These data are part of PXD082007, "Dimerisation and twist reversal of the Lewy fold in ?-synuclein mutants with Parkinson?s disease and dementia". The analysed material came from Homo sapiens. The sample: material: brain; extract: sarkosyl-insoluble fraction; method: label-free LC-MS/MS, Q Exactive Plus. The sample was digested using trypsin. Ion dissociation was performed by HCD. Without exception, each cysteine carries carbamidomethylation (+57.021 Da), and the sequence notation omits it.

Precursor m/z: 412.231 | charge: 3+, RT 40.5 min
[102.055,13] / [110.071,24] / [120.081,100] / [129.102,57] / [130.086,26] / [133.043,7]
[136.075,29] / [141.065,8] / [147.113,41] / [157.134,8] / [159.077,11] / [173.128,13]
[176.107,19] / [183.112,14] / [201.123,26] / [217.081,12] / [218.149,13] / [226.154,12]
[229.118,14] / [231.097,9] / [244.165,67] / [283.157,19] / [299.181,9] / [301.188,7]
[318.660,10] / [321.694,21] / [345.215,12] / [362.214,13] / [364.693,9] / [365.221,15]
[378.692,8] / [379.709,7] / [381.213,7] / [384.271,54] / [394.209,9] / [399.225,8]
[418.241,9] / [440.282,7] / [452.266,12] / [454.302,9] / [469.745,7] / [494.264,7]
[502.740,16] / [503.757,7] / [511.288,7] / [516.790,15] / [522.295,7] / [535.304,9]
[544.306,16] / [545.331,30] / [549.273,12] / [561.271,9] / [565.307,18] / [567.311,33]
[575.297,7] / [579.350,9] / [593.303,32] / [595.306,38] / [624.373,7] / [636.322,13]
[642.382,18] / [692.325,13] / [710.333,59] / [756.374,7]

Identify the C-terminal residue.
Lysine (K)

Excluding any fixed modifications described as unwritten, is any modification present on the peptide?
None.

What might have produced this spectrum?
1) FTRSTPSLTPK (prob. 99%)

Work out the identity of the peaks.
120.081 (Imm-F), 129.102 (y1-H2O), 130.086 (y1-NH3), 147.113 (y1), 226.154 (y2-H2O), 244.165 (y2), 321.694 (y6(2+)), 345.215 (y3), 399.225 (int TPSL), 440.282 (y4-H2O), 535.304 (y10-H2O(2+)), 544.306 (y10(2+)), 545.331 (y5), 565.307 (a5), 575.297 (b5-H2O), 593.303 (b5), 624.373 (y6-H2O), 642.382 (y6)

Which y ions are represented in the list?
y1, y2, y3, y5, y6 and y10.